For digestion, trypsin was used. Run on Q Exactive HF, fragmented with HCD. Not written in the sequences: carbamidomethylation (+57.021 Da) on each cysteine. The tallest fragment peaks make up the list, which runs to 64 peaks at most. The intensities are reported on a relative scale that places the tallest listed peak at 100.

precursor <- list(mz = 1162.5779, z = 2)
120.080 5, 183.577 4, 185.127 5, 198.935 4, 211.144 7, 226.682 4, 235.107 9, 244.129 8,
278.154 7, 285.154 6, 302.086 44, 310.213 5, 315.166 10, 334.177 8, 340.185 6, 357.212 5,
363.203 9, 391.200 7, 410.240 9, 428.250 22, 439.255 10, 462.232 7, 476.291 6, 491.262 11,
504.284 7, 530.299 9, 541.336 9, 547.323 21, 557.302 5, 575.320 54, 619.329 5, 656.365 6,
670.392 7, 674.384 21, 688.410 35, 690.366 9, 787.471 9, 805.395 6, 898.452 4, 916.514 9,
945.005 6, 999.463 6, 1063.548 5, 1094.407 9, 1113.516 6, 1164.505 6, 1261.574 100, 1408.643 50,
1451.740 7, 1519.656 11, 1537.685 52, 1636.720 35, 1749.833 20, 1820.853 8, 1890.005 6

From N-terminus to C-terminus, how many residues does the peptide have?
Number of residues: 21.

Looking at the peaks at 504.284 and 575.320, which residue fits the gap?
The peaks are 71.036 apart, matching alanine (A) with residue mass 71.037.

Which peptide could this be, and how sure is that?
- IFSGVALVEFPTEEDAQNVMK - 99%

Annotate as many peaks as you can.
120.080: F immonium
185.127: AL internal
235.107: FS internal
244.129: SGV internal
278.154: y2
315.166: SGVA internal
391.200: FSGV internal
476.291: a5
491.262: y4
504.284: b5
547.323: a6
557.302: b6-H2O
575.320: b6
619.329: y5
670.392: b7-H2O
688.410: b7
690.366: y6
787.471: b8
805.395: y7
916.514: b9
1164.505: y10
1261.574: y11
1408.643: y12
1519.656: y13-H2O
1537.685: y13
1749.833: y15
1820.853: y16

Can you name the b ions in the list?
b5, b6, b7, b8 and b9.

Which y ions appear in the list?
y2, y4, y5, y6, y7, y10, y11, y12, y13, y15 and y16.

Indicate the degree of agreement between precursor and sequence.
Compared with the calculated m/z (1162.5776), the error amounts to +0.3 ppm.